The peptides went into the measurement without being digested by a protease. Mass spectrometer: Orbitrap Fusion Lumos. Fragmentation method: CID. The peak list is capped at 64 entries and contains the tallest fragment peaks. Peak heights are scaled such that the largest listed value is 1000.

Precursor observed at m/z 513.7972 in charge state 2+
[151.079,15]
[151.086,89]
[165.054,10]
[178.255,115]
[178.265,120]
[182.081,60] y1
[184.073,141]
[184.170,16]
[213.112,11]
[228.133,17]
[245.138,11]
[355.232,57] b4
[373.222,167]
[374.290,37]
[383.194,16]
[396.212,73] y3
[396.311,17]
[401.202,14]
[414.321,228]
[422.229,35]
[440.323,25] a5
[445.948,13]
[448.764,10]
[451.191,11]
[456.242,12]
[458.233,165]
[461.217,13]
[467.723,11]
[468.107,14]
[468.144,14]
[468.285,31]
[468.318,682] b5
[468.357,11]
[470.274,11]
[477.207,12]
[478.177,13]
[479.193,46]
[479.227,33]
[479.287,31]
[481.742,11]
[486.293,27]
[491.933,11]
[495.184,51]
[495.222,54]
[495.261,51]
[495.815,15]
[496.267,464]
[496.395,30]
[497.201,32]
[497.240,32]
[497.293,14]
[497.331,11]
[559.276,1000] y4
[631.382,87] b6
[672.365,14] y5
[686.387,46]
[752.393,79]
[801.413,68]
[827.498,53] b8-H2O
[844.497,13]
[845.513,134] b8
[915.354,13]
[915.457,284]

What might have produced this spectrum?
AVLAIYTIY - high

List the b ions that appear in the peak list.
b4, b5, b6 and b8.

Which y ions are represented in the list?
y1, y3, y4 and y5.

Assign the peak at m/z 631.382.
m/z 631.382 is assigned as b6, that is, the first 6 residues (AVLAIY), charge 1+.

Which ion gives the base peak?
The signal at m/z 559.276 is annotated y4: the last 4 residues (YTIY), charge 1+.